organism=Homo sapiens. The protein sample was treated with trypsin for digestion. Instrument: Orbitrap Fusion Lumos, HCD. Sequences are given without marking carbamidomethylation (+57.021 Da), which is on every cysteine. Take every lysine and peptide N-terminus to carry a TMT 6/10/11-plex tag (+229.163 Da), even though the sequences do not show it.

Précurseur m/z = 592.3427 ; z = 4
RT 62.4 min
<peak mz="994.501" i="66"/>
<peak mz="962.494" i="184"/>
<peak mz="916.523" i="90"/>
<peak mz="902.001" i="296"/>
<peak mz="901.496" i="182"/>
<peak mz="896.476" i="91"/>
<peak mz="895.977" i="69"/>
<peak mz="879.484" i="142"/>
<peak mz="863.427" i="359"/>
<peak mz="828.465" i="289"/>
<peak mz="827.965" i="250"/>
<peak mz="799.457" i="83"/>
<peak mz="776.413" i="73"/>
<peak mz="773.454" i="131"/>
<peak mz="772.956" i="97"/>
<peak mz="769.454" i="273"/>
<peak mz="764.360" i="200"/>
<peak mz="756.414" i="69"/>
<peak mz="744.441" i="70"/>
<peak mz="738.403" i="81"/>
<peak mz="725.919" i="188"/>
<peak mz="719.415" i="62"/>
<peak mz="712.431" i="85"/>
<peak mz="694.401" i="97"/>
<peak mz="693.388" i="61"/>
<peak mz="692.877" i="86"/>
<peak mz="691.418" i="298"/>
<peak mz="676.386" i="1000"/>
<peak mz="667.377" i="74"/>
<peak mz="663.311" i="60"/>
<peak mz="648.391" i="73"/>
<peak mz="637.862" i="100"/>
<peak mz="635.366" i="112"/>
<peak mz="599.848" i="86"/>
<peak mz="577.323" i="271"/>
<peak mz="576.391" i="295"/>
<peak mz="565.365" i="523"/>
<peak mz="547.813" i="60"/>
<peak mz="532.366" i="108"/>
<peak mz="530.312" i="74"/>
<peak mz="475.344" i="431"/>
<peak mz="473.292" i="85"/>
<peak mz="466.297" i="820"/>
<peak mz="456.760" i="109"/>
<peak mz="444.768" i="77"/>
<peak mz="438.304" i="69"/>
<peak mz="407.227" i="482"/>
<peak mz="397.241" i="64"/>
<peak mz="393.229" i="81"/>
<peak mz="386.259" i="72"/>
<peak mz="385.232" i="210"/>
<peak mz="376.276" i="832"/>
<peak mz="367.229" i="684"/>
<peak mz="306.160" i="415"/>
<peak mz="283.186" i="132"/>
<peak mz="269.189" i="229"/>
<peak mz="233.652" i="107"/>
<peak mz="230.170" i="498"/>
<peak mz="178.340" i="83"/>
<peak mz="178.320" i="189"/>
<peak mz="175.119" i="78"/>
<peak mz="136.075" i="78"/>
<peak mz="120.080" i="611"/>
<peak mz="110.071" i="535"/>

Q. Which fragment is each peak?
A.
376.276: y1 +K
475.344: y2 +V
576.391: y3 +T
691.418: y4 +D
879.484: y6 +GM
994.501: y7 +D
676.386: y8 2+ +K
725.919: y9 2+ +V
799.457: y10 2+ +F
827.965: y11 2+ +G
901.496: y12 2+ +F
667.377: y14 3+ +VV
367.229: b1 +H
466.297: b2 +V
233.652: b2 2+
565.365: b3 +V
283.186: b3 2+
712.431: b4 +F
769.454: b5 +G
385.232: b5 2+
916.523: b6 +F
744.441: b9 2+ +VKD
772.956: b10 2+ +G
895.977: b12 2+ +MD
438.304: a2
473.292: internal KD
530.312: internal KDG
110.071: H immonium
120.080: F immonium
230.170: tag ion
773.454: b10 2+ isotope
828.465: y11 2+ isotope
896.476: b12 2+ isotope
902.001: y12 2+ isotope

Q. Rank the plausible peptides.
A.
- HVVFGFVKDGMDTVK - 0.99
Another precursor seems to contribute: EAFVHVVTLEDMR/3 at m/z 592.32, with y1 175.119, y2 306.160, y5 663.311, y6 764.360, y7 863.427, y8 962.494